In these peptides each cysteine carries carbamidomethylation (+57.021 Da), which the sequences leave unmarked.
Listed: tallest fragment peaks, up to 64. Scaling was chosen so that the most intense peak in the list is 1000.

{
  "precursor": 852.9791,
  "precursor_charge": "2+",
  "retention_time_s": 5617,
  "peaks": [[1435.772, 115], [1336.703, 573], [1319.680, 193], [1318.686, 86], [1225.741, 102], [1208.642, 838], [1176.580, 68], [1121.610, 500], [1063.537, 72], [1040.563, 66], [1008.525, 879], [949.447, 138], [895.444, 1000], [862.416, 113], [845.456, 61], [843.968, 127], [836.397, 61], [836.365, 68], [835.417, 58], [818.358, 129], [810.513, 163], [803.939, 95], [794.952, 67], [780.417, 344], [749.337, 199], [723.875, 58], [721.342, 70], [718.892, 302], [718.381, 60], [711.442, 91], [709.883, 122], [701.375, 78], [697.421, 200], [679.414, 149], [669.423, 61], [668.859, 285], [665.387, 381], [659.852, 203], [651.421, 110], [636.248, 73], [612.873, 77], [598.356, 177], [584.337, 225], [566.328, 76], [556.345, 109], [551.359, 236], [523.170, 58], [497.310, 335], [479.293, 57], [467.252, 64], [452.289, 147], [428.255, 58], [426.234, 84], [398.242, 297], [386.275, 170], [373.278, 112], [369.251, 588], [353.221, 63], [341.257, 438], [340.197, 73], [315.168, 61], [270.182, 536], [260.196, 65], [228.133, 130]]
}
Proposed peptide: VGLVQSLIDDYELIK
Conf.: 99%
Theoretical neutral mass: 1703.9346 Da
Mass error: +5.3 ppm
Intensity explained: 74%
Bonds covered: 10 of 14
Annotation:
  895.444 y7
  1008.525 y8
  1208.642 y10
  369.251 b4
  1336.703 y11
  270.182 b3
  1121.610 y9
  341.257 a4
  665.387 y5
  780.417 y6
  497.310 b5
  398.242 int GLVQ
  668.859 y11++
  584.337 b6
  659.852 y11-H2O++
  697.421 b7
  1319.680 y11-NH3
  810.513 b8
  679.414 b7-H2O
  228.133 int VQ
  843.968 parent-H2O++
  709.883 y12-NH3++
  1435.772 y12
  373.278 y3
  556.345 a6
  1318.686 y11-H2O
  566.328 b6-H2O
  1040.563 b10
  260.196 y2
  315.168 int VQS
  718.381 y12++
  523.170 int DDYE
  479.293 b5-H2O

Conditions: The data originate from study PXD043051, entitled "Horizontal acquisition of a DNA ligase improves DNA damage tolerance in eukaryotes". Derived from Adineta vaga. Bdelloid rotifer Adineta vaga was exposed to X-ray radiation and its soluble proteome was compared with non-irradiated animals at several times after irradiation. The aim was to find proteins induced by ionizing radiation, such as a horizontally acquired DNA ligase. Conditions of this sample: material: whole animal soluble protein extract. Enzymatic digestion was performed using trypsin. Run on timsTOF Pro.